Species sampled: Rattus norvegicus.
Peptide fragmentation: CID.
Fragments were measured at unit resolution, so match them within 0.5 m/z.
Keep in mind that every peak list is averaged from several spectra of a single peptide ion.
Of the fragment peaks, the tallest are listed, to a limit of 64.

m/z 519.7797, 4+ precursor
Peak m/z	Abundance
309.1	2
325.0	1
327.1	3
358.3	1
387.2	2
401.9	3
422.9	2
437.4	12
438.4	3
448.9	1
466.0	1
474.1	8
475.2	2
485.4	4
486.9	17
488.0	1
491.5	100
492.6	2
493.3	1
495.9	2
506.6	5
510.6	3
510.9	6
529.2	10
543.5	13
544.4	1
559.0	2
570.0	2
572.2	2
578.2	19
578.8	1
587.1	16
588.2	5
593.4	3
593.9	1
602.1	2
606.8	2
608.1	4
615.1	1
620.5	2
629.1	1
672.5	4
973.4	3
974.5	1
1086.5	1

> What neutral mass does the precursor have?
The value is 2075.090 Da, the product of (m/z − 1.00728) and 4.

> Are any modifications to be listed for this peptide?
No, none.

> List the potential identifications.
ESQFLKEELVAAVDDVRK (99%)

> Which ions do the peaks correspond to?
401.9: y7(2+)
437.4: y8(2+)
486.9: y9(2+)
543.5: y10(2+)
608.1: y11(2+)
672.5: y12(2+)
491.5: y13(3+)
529.2: y14(3+)
578.2: y15(3+)
327.1: b3-H2O
474.1: b4-H2O
587.1: b5-H2O
973.4: b8-H2O
593.4: b10-H2O(2+)
475.2: b4-H2O M+1
974.5: b8-H2O M+1

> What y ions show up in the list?
y7, y8, y9, y10, y11, y12, y13, y14 and y15.

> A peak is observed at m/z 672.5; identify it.
The signal at m/z 672.5 corresponds to y12(2+), namely the last 12 residues (EELVAAVDDVRK), charge 2+.